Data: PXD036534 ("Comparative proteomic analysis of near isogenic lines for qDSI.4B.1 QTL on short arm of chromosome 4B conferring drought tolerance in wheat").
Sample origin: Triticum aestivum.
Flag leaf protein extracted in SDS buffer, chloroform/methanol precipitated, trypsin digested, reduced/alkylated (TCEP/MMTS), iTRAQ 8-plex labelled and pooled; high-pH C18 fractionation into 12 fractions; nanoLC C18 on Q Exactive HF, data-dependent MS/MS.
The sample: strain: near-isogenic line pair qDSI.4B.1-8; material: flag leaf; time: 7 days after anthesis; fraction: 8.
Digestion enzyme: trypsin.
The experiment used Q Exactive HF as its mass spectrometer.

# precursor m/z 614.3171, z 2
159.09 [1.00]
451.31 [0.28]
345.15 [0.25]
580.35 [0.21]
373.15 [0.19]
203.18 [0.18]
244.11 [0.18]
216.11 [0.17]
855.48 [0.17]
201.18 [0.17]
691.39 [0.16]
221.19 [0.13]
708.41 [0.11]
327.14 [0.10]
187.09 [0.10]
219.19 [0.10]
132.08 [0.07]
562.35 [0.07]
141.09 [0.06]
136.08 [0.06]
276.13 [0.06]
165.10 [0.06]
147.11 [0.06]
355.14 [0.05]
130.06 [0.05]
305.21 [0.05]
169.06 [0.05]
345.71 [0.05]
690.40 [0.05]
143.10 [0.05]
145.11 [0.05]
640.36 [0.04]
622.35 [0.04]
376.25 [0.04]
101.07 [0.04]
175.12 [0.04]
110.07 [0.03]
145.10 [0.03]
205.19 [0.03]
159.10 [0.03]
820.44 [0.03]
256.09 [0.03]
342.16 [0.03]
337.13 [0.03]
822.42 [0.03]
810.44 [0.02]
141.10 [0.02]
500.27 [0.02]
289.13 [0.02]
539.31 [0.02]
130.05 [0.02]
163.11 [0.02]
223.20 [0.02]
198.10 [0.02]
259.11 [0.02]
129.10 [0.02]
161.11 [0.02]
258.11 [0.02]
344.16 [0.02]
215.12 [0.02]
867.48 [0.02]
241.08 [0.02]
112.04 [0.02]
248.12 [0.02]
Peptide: [Acetyl]-SGWFQEK[iTRAQ8plex] [near certain]
Elemental formula: C50[13C]7H82N13[15N]O16; Calculated monoisotopic mass: 1226.6238 Da; Matched intensity: 59%; Backbone bonds with an ion: 5 of 6; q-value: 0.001
Fragment assignments: 159.09: W immonium, 451.31: y1, 345.15: a3, 580.35: y2, 373.15: b3, 244.11: int. GW, 216.11: int. GW-28, 855.48: y4, 691.39: y3-17, 708.41: y3, 562.35: y2-18, 276.13: int. FQ, 355.14: b3-18, 169.06: b2-18, 690.40: y3-18, 101.07: Q immonium, 130.05: b1, 258.11: int. QE